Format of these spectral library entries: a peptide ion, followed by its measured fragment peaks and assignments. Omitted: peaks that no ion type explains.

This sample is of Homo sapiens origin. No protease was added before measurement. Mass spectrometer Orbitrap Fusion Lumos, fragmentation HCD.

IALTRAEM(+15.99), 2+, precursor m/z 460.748
157.134	40	a2+
166.053	9	y1+
185.129	32	b2+
187.144	1	LT-CO internal
215.139	2	LT internal
277.085	1	y2-H2O+
298.212	1	b3+
336.689	2	y6-CH4SO++
359.682	2	y6-H2O++
368.687	3	y6++
371.240	1	LTR internal
395.202	1	y7-H2O++
458.236	1	y4-CH4SO+
522.235	7	y4+
555.362	2	b5+
559.283	8	y5-CH4SO+
605.271	4	y5-H2O+
623.282	40	y5+
672.368	34	y6-CH4SO+
718.355	7	y6-H2O+
727.446	2	a7+
736.366	100	y6+
743.405	28	y7-CH4SO+
755.441	7	b7+
789.393	8	y7-H2O+
807.403	81	y7+
Reliability: secure, 99%

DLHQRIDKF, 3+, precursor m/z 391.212
110.071	83	Imm-H
120.081	100	Imm-F
166.086	23	y1+
201.123	81	a2+
294.181	18	y2+
315.176	7	y7+++
325.672	25	b5++
366.178	8	b3+
395.217	8	y6-NH3++
403.730	13	y6++
439.729	8	b7++
472.259	55	y7++
513.277	22	QRID internal
633.313	6	b5-NH3+
650.337	17	b5+
806.451	22	y6+
Reliability: secure, 99%

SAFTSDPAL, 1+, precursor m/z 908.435
120.081	56	Imm-F
159.077	8	b2+
203.139	11	y2+
284.124	19	DPA internal
300.191	100	y3+
306.145	33	b3+
371.155	7	SDPA internal
389.182	12	b4-H2O+
407.193	19	b4+
415.218	9	y4+
451.183	16	FTSD internal
476.212	9	b5-H2O+
591.240	12	b6-H2O+
759.333	8	b8-H2O+
777.344	6	b8+
Reliability: secure, 99%